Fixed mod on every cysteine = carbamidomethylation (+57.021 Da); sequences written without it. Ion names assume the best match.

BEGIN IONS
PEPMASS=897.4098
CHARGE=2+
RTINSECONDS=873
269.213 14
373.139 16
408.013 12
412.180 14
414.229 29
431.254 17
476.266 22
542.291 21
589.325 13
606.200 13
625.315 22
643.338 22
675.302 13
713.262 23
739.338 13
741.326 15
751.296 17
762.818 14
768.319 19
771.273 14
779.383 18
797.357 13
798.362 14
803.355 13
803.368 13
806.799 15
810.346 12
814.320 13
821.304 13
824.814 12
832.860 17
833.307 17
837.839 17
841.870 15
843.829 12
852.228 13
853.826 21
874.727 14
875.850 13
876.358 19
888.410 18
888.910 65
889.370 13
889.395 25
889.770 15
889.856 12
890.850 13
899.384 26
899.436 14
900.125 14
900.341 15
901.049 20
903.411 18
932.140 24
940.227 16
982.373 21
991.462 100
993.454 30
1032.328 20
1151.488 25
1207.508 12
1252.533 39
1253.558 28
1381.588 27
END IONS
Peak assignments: {"y7": 779.383, "y9": 991.462, "y10": 1151.488, "y11": 1252.533, "y14^2": 797.357, "b4": 414.229, "b5": 542.291, "b6": 643.338, "b7": 803.368, "b6-H2O": 625.315, "precursor-H2O^2": 888.410, "precursor-NH3^2": 888.910}
Rank 1: ISNVQTCPDESSSTLR
Confidence: 0.90
Other possibilities: -
Mods: only the fixed ones
Intensity explained: 31%
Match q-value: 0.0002
Observed mass: 1792.805 Da
Order not fixed by the main ion series: I1-S2, N3-V4, P8-D9, E10-R16

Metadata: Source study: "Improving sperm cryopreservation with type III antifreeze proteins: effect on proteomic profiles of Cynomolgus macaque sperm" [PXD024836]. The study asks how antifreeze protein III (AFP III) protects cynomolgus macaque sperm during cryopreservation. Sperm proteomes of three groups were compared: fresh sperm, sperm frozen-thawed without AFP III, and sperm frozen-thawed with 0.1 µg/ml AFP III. Sample details: organism: Macaca fascicularis; material: sperm. The sample was digested using trypsin. Acquired on timsTOF Pro.